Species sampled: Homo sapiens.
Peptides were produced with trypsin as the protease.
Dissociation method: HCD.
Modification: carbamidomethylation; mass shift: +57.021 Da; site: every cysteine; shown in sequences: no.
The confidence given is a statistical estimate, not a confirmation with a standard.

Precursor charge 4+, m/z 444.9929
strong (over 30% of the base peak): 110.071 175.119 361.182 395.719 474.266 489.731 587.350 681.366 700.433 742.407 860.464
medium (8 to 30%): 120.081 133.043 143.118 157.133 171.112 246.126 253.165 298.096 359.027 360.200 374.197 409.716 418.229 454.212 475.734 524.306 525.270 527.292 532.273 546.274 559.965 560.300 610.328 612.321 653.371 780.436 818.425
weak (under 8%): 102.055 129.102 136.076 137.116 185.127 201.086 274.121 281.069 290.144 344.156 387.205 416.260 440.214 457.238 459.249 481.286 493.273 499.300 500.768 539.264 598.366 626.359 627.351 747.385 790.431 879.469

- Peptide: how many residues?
  Length: 16 residues.

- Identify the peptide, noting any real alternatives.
  VAEVRGPAHCLLLGER
Reliability: very strong
Close rivals: nothing close

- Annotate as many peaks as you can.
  {"imm. H": 110.071, "y5": 587.350, "y4": 474.266, "y7": 860.464, "y6": 700.433, "y1": 175.119, "y3": 361.182, "imm. C(cam)": 133.043, "a2": 143.118, "y15 3+ M+1": 560.300, "int. HC": 298.096, "y15 3+": 559.965, "int. CL-CO": 246.126, "b2": 171.112, "b8": 780.436, "y4-NH3": 457.238, "y3-NH3": 344.156, "imm. E": 102.055, "int. CL": 274.121, "b10 2+": 539.264, "b9 2+": 459.249, "int. CLL": 387.205, "y13 3+": 493.273, "int. AE": 201.086}